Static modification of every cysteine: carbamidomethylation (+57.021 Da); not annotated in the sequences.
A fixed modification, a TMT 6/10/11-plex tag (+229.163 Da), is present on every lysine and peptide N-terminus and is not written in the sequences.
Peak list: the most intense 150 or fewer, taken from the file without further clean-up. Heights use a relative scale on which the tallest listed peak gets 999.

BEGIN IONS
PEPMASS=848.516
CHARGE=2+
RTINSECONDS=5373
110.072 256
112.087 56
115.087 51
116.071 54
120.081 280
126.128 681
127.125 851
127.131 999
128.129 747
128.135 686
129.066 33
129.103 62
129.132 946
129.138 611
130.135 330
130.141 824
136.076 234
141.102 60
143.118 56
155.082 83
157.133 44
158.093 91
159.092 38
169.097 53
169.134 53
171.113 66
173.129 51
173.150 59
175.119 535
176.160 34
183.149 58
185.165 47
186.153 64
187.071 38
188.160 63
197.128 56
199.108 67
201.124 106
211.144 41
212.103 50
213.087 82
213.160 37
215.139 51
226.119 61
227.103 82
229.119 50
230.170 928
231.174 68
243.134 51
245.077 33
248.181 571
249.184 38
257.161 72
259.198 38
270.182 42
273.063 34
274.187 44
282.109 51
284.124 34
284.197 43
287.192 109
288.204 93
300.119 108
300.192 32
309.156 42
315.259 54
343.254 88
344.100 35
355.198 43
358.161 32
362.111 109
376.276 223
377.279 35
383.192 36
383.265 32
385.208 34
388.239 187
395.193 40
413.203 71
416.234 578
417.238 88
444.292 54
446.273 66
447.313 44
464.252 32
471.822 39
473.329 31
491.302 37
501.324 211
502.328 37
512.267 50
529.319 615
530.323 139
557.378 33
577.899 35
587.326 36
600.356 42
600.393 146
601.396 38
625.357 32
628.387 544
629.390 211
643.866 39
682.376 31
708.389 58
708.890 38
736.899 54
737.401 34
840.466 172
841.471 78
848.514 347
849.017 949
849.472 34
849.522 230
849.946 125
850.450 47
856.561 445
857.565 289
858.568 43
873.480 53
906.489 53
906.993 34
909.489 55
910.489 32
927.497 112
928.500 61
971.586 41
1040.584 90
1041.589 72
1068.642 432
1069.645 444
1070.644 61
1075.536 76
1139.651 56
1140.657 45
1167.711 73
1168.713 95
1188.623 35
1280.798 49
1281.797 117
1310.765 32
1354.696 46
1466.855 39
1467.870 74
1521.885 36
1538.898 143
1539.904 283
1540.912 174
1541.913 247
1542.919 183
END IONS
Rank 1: GELVPDSLVLGLVR, high, 99%
Modified residues: only the fixed ones
Molecular formula: C74[13C]4H135N18[15N]O22
Calculated mass: 1695.0134 Da
Share of listed intensity explained: 66%
Backbone bonds with an ion: 12 of 13
Protein match: Adenylate kinase (adk, Q31L26)
Position in protein: 57-70
Taxon: Synechococcus elongatus
Order not fixed by the main ion series: G11-L12
Interpreted peaks: Imm-R-NH3 (112.087) | reporter (126.128) | reporter (127.125) | reporter (127.131) | reporter (128.129) | reporter (128.135) | reporter (129.132) | reporter (129.138) | reporter (130.135) | reporter (130.141) | y1-NH3 (158.093) | y1 (175.119) | tag ion (230.170) | tag ion isotope (231.174) | y2-NH3 (257.161) | a1 (259.198) | VLG internal (270.182) | y2 (274.187) | PDS-H2O internal (282.109) | LGL internal (284.197) | b1 (287.192) | PDS internal (300.119) | SLV internal (300.192) | LVLG internal (383.265) | a2 (388.239) | PDSL internal (413.203) | b2 (416.234) | b2 isotope (417.238) | y4 (444.292) | a3 (501.324) | a3 isotope (502.328) | b3 (529.319) | b3 isotope (530.323) | y5 (557.378) | a4 (600.393) | a4 isotope (601.396) | PDSLVL internal (625.357) | b4 (628.387) | b4 isotope (629.390) | b6 (840.466) | b6 isotope (841.471) | precursor++ (848.514) | y8 (856.561) | y8 isotope (857.565) | y8 2nd isotope (858.568) | b7-H2O (909.489) | b7-H2O isotope (910.489) | b7 (927.497) | b7 isotope (928.500) | y9 (971.586) | b8 (1040.584) | b8 isotope (1041.589) | y10 (1068.642) | y10 isotope (1069.645) | y10 2nd isotope (1070.644) | b9 (1139.651) | b9 isotope (1140.657) | y11 (1167.711) | y11 isotope (1168.713) | y12 (1280.798)

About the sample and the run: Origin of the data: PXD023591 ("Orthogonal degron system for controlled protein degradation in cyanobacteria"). The sample derives from Synechococcus elongatus PCC 7942 = FACHB-805. Sample conditions: strain: PCC 7942; method: TMT labelling, nanoLC-MS/MS Q Exactive HF-X, HCD DDA; mixed conditions: uninduced, 2 h induced, 4 h induced degron system (3 replicates each). Proteolysis: trypsin.